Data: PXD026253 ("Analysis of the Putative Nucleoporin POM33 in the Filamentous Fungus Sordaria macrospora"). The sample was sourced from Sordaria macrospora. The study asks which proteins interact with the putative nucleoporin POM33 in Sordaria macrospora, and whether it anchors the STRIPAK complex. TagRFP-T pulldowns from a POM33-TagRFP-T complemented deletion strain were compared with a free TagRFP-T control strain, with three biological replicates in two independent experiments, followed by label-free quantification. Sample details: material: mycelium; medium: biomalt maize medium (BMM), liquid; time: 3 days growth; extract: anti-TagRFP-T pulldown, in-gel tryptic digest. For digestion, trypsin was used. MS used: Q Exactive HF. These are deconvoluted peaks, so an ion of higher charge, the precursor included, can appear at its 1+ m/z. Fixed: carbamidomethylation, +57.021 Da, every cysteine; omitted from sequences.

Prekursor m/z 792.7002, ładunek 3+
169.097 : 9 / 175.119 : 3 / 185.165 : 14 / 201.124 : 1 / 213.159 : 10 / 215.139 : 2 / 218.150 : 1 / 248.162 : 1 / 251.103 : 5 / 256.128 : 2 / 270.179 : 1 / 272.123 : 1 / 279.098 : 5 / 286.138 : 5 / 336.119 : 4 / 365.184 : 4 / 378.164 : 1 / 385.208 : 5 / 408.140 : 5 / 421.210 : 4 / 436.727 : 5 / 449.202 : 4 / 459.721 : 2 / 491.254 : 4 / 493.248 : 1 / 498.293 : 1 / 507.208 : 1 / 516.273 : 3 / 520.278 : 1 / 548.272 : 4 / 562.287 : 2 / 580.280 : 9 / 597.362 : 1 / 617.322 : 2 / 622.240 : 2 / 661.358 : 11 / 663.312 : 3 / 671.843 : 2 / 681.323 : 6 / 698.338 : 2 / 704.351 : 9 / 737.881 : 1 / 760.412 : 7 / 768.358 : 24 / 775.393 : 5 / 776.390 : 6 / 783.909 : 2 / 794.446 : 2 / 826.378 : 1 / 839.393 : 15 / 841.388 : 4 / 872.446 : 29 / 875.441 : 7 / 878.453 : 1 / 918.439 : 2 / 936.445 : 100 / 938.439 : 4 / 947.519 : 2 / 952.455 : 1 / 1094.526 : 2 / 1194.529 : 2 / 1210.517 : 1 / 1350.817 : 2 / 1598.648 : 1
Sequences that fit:
#1 VLYDGLVDYEDGTPASTSQM[Oxidation]AK (prob. 99%)
Modifications: oxidation on M20
Chemical formula: C102H158N24O39S
Theoretical neutral mass: 2375.0839 Da
Precursor mass error: -2.1 ppm
Precursor neutral mass: 2375.079 Da
Order not shown by the fragments: V1-L2, Y3-D4, Y9-D11, G12-T13, A21-K22
Ion assignments: 936.445 -> y9, 872.446 -> y9-CH4SO, 768.358 -> y7, 839.393 -> y8, 185.165 -> a2, 661.358 -> b6, 213.159 -> b2, 169.097 -> PA internal, 580.280 -> y5, 875.441 -> b8, 760.412 -> b7, 681.323 -> y6, 279.098 -> YD internal, 385.208 -> DGLV internal, 775.393 -> y8-CH4SO, 251.103 -> YD-CO internal, 286.138 -> DGL internal, 408.140 -> DYE internal, 548.272 -> b5, 449.202 -> LYDG internal, 336.119 -> YDG internal, 491.254 -> b4, 365.184 -> y3, 663.312 -> y6-H2O, 617.322 -> y6-CH4SO, 459.721 -> y9-H2O++, 918.439 -> y9-H2O, 1094.526 -> y11, 256.128 -> GTP internal, 507.208 -> VDYE internal, 201.124 -> y2-NH3, 270.179 -> GLV internal, 378.164 -> VDY internal, 1598.648 -> y15-H2O, 218.150 -> y2, 493.248 -> y4, 520.278 -> a5